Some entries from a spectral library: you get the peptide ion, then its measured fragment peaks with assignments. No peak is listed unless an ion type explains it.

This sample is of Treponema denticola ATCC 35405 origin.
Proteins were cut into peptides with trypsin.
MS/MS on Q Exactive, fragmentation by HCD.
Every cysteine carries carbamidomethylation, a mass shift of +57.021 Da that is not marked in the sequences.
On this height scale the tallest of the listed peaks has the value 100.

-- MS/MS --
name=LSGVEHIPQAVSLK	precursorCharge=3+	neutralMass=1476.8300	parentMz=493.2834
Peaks
1) 742.4470; 100 = y7
2) 129.1024; 56 = y1-H2O
3) 173.1287; 56 = a2
4) 623.3151; 50 = b6
5) 297.1565; 49 = PQA internal
6) 147.1128; 45 = y1
7) 226.1183; 34 = SGV-H2O internal
8) 605.3083; 34 = b6-H2O
9) 347.2291; 32 = y3
10) 423.1997; 29 = GVEH internal
11) 396.2244; 25 = PQAV internal
12) 130.0863; 25 = y1-NH3
13) 517.3369; 19 = y5
14) 595.3219; 19 = a6
15) 380.1928; 17 = EHI internal
16) 201.1234; 16 = b2
17) 260.1976; 15 = y2
18) 483.2530; 13 = PQAVS internal
19) 446.2964; 12 = y4
20) 855.5372; 12 = y8
21) 479.2619; 12 = VEHI internal
22) 244.1295; 11 = SGV internal
23) 258.1450; 9 = b3
24) 240.1344; 9 = b3-H2O
25) 366.1786; 5 = VEH internal
Confidence: very strong

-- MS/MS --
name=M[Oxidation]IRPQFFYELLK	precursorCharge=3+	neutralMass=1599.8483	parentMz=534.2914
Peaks
1) 120.0811; 100 = F immonium
2) 129.1024; 32 = y1-H2O
3) 136.0758; 31 = Y immonium
4) 147.1130; 29 = y1
5) 130.0865; 25 = y1-NH3
6) 293.1135; 20 = YE internal
7) 260.1971; 15 = y2
8) 642.3389; 12 = b5
9) 665.3881; 10 = y5
10) 406.1973; 9 = YEL internal
11) 440.1791; 9 = FYE internal
12) 233.1318; 8 = a2
13) 1164.5880; 8 = b9-CH4SO
14) 373.2816; 7 = y3
15) 283.1437; 7 = FY-CO internal
16) 578.3400; 7 = b5-CH4SO
17) 502.3252; 7 = y4
18) 789.4097; 6 = b6
19) 265.1181; 6 = YE-CO internal
20) 311.1387; 6 = FY internal
21) 197.1284; 5 = b2-CH4SO
22) 243.1331; 5 = EL internal
23) 812.4613; 5 = y6
24) 215.1393; 4 = EL-CO internal
25) 872.4773; 4 = b7-CH4SO
26) 725.4084; 4 = b6-CH4SO
27) 417.2279; 4 = b3
28) 226.1190; 4 = PQ internal
29) 353.2305; 4 = b3-CH4SO
Confidence: very strong